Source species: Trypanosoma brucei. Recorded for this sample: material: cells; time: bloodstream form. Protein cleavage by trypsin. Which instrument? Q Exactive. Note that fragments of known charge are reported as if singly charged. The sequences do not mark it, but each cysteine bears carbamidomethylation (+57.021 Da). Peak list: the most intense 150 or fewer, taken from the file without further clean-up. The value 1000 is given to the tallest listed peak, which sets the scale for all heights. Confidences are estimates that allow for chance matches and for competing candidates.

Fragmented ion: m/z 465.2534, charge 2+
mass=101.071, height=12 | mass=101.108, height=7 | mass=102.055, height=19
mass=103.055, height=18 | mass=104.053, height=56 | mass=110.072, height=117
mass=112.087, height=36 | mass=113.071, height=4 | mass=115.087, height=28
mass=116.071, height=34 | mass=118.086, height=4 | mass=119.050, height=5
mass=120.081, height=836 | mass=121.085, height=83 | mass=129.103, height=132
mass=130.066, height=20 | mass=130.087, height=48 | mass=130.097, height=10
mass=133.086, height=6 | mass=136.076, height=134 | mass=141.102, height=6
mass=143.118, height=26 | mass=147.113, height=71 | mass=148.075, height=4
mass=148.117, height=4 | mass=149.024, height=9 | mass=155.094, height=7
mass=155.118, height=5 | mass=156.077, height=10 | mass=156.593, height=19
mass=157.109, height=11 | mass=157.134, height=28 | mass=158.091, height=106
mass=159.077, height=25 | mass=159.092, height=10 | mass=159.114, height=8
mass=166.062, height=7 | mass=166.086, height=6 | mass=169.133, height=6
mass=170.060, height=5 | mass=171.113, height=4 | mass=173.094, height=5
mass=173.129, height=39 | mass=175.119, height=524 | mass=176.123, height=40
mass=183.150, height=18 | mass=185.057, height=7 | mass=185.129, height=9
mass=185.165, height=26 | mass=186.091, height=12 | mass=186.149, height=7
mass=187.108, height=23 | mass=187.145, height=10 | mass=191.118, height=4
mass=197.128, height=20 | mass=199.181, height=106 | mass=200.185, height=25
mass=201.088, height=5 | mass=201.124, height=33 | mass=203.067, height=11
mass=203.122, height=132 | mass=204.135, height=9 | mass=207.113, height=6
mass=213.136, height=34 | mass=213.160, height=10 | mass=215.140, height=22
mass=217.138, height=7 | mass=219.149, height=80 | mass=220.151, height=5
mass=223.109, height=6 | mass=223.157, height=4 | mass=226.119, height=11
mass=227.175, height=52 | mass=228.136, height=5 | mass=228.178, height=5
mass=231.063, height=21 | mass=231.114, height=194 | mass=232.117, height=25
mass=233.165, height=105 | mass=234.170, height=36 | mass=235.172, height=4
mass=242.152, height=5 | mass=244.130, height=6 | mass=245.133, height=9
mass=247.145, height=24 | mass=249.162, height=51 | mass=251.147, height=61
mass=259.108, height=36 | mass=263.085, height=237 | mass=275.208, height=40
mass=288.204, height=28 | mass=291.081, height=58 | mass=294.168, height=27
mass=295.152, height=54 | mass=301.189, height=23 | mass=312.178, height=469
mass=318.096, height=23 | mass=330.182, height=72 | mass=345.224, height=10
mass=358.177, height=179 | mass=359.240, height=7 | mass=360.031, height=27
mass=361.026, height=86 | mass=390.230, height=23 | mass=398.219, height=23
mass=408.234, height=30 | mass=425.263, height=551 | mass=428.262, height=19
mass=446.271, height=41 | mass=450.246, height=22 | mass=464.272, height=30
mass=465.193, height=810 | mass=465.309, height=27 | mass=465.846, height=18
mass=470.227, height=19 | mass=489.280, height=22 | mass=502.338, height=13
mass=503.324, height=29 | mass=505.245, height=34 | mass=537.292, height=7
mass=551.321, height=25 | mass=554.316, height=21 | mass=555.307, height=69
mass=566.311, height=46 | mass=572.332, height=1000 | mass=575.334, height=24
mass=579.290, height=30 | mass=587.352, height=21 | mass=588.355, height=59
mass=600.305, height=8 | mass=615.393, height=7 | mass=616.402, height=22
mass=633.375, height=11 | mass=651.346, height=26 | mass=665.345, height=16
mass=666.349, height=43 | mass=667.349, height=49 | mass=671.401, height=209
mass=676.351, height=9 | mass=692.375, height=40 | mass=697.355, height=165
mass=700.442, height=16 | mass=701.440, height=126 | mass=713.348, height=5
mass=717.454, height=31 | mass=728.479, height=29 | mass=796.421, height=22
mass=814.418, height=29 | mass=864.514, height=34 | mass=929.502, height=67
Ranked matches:
1) [Gln->pyro-Glu]-QFVFLHR: 99%
Mods: cyclisation to pyroglutamate on the N-terminus | Formula: C46H64N12O9 | Error: +0.3 ppm | Intensity explained: 53% | From protein: Nuclear pore complex protein (NUP155), putative (Tb10.6k15.2350, Q38AE7) | Precursor neutral mass: 928.492 Da | Order not shown by the fragments: Q1-F2
Peaks accounted for:
* 572.332 = y4
* 120.081 = imm. F
* 425.263 = y3
* 175.119 = y1
* 312.178 = y2
* 671.401 = y5
* 231.114 = a2
* 358.177 = b3
* 110.072 = imm. H
* 158.091 = y1-17
* 121.085 = imm. F 13C
* 219.149 = internal-FV-28
* 330.182 = a3
* 555.307 = y4-17
* 929.502 = p
* 295.152 = y2-17
* 176.123 = y1 13C
* 112.087 = imm. R-17
* 259.108 = b2
* 505.245 = b4
* 408.234 = y3-17
* 294.168 = y2-18
* 232.117 = a2 13C
* 247.145 = internal-FV
* 398.219 = internal-FLH
* 101.071 = imm. Q
* 157.109 = y1-18
* 220.151 = internal-FV-28 13C